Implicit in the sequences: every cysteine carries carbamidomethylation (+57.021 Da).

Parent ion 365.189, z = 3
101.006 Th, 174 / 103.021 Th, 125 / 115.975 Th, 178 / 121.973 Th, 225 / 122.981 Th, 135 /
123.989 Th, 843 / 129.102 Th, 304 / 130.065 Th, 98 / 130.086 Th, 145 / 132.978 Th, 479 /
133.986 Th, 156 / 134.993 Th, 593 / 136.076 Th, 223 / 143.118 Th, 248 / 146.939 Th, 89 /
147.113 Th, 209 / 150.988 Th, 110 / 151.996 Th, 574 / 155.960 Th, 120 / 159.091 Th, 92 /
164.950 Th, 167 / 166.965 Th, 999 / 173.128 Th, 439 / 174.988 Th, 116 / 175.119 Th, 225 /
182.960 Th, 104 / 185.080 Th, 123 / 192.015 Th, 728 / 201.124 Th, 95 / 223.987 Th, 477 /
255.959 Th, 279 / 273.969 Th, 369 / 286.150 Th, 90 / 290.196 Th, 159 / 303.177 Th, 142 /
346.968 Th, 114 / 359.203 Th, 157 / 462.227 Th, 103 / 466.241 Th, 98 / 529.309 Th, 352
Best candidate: no reliable match
Measured neutral mass: 1092.545 Da

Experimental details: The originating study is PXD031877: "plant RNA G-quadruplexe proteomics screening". Taxonomy: Arabidopsis thaliana. Conditions of this sample: material: 7-day-old seedling lysate. Protease used: trypsin. The instrument used was Q Exactive HF-X.